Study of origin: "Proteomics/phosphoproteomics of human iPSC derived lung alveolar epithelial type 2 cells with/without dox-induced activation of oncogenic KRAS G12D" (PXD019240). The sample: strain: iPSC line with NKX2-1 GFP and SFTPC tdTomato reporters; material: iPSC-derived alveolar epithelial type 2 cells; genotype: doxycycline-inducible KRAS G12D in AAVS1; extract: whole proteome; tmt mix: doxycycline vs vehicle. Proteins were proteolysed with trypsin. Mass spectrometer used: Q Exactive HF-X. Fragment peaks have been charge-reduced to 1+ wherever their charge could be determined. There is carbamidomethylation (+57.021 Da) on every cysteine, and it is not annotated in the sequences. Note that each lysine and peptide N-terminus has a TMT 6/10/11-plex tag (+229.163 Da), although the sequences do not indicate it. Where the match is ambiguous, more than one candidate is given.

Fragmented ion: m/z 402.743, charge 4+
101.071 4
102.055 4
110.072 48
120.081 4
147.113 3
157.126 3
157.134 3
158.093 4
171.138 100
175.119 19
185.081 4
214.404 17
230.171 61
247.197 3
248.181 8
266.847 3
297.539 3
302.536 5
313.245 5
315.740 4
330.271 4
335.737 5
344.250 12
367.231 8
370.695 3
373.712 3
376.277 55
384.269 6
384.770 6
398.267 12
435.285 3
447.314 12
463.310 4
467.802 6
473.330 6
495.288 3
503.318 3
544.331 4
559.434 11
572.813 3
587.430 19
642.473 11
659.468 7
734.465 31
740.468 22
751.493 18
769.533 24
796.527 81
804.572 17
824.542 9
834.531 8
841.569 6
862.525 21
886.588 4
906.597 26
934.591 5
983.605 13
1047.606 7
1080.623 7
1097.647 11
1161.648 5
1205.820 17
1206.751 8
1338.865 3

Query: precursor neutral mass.
With 1.00728 as the proton mass, (m/z − 1.00728) × 4 = 1606.943 Da.

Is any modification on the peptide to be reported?
Yes, modified as follows: oxidation on M2.

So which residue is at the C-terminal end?
K = lysine.

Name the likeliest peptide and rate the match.
KM[+15.9949]QANNAK, 0.99

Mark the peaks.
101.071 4 Imm-Q
102.055 4 n/a
110.072 48 n/a
120.081 4 n/a
147.113 3 n/a
157.126 3 n/a
157.134 3 n/a
158.093 4 n/a
171.138 100 n/a
175.119 19 n/a
185.081 4 n/a
214.404 17 n/a
230.171 61 intact tag
247.197 3 n/a
248.181 8 n/a
266.847 3 n/a
297.539 3 n/a
302.536 5 n/a
313.245 5 n/a
315.740 4 n/a
330.271 4 n/a
335.737 5 n/a
344.250 12 n/a
367.231 8 n/a
370.695 3 n/a
373.712 3 n/a
376.277 55 y1
384.269 6 n/a
384.770 6 n/a
398.267 12 n/a
435.285 3 n/a
447.314 12 y2
463.310 4 n/a
467.802 6 n/a
473.330 6 n/a
495.288 3 n/a
503.318 3 n/a
544.331 4 y3-NH3
559.434 11 a1
572.813 3 b6-NH3++
587.430 19 b1
642.473 11 n/a
659.468 7 n/a
734.465 31 b2
740.468 22 n/a
751.493 18 n/a
769.533 24 n/a
796.527 81 n/a
804.572 17 n/a
824.542 9 n/a
834.531 8 a3
841.569 6 n/a
862.525 21 b3
886.588 4 n/a
906.597 26 n/a
934.591 5 n/a
983.605 13 b5-CH4SO
1047.606 7 b5
1080.623 7 n/a
1097.647 11 b6-CH4SO
1161.648 5 b6
1205.820 17 n/a
1206.751 8 n/a
1338.865 3 n/a

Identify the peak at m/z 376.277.
The ion y1 gives the peak at m/z 376.277; it corresponds to the last residue (K), charge 1+.

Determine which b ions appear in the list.
b1, b2, b3, b5 and b6.

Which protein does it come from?
Large ribosomal subunit protein eL29 (RPL29, P47914), residues 56 to 63.